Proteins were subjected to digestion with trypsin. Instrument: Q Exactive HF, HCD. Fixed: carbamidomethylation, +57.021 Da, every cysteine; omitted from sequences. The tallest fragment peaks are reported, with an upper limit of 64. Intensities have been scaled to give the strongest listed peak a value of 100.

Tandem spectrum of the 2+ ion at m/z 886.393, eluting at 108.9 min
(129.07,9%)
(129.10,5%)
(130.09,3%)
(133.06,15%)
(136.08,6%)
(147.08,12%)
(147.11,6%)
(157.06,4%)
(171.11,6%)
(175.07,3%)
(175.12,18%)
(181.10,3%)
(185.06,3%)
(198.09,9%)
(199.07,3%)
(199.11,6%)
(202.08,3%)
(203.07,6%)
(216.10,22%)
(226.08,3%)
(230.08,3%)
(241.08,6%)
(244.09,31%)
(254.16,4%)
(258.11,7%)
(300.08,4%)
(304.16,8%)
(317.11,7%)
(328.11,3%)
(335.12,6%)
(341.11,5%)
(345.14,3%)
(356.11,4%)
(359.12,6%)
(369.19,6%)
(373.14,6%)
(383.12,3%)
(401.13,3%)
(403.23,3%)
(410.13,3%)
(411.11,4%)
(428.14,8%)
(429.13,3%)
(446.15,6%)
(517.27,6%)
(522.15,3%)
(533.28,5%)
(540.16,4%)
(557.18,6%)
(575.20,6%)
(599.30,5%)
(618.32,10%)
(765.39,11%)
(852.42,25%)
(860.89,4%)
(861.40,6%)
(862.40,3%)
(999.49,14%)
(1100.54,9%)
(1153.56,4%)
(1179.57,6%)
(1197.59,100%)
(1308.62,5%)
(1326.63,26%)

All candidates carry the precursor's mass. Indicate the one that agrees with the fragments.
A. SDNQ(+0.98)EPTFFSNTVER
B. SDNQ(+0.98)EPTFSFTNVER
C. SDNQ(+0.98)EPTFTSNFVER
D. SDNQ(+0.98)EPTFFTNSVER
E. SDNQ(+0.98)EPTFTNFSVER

Candidate B. Matched b and y fragment ions: 14 for A, 16 for B, 13 for C, 13 for D and 13 for E.

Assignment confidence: 90%
Other contenders: SDN(+0.98)QEPTFSFTNVER (prob. 10%)
Identified fragments (first sequence): {"171.11": "PT-CO internal", "175.07": "a2", "175.12": "y1", "181.10": "PT-H2O internal", "185.06": "b2-H2O", "198.09": "TN-H2O internal", "199.11": "PT internal", "202.08": "DN-CO internal", "203.07": "b2", "216.10": "TN internal", "230.08": "DN internal", "244.09": "NQ(+0.98) internal", "300.08": "b3-NH3", "304.16": "y2", "317.11": "b3", "359.12": "DNQ(+0.98) internal", "373.14": "NQ(+0.98)E internal", "403.23": "y3", "428.14": "b4-H2O", "429.13": "b4-NH3", "446.15": "b4", "517.27": "y4", "557.18": "b5-H2O", "575.20": "b5", "599.30": "y10^2", "618.32": "y5", "765.39": "y6", "852.42": "y7", "999.49": "y8", "1100.54": "y9", "1179.57": "y10-H2O", "1197.59": "y10", "1308.62": "y11-H2O", "1326.63": "y11"}